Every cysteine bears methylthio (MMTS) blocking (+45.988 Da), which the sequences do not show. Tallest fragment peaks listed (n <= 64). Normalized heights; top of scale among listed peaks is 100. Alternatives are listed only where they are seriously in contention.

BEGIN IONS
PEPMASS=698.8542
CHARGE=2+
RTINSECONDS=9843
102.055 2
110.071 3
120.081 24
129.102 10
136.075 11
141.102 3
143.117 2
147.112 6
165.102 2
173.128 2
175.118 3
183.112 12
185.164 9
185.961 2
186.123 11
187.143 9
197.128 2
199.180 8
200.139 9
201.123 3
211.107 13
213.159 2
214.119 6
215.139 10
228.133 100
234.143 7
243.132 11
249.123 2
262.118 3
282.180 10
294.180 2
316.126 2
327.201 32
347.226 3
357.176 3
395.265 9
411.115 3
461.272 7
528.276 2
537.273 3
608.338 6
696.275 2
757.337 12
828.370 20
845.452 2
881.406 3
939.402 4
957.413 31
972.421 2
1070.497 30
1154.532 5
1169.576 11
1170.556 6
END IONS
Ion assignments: 102.055 imm. E, 120.081 imm. F, 129.102 y1-H2O, 147.112 y1, 173.128 int. LS-CO, 183.112 int. LS-H2O, 185.164 int. VI-CO, 186.123 int. NV-CO, 200.139 a2, 201.123 int. LS, 211.107 b2-NH3, 213.159 int. VI, 214.119 int. NV, 215.139 int. IE-CO, 228.133 b2, 234.143 y2, 243.132 int. IE, 262.118 int. FN, 327.201 b3, 347.226 y3, 411.115 int. CFN, 461.272 y4, 608.338 y5, 757.337 y6, 828.370 y7, 939.402 y8-H2O, 957.413 y8, 1070.497 y9, 1169.576 y10
First choice: LNVIEACFNLSK (0.99)
Modifications: only the fixed ones | Theoretical neutral mass: 1395.6890 Da | Precursor error: +3.4 ppm | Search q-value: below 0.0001 | Protein: Small ribosomal subunit protein mS47 (EHD3, P28817) | Position in protein: 282-293 | Stretches of unproven order: L1-N2

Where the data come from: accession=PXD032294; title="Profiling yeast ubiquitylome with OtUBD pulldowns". The biological material was derived from Saccharomyces cerevisiae. Experimental condition: material: whole cell lysate, affinity pulldown eluate; medium: YPD; time: mid-exponential phase. Proteins were subjected to digestion with trypsin. The instrument was Q Exactive.